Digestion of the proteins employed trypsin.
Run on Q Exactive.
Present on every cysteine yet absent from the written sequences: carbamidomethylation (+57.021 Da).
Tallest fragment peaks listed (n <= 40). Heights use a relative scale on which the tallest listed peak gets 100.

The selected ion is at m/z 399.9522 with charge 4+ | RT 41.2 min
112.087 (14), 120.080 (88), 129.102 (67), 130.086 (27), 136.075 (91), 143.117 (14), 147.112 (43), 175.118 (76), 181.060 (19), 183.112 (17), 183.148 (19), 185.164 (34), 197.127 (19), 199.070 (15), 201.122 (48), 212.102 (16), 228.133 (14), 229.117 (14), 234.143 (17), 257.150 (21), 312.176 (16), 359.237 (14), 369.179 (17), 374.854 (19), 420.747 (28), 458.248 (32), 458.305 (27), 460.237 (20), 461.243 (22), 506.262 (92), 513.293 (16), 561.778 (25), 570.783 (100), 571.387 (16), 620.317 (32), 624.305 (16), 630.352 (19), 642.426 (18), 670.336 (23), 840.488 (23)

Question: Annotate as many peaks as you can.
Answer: immonium R-NH3 112.09; immonium F 120.08; y1 175.12; y2 312.18; y8^2 506.26; y9-H2O^2 561.78; y9^2 570.78; y10^2 620.32; y5 670.34

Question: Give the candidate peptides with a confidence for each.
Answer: EDLVEGQRPNFHR (0.99)

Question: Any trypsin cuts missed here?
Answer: Zero missed sites.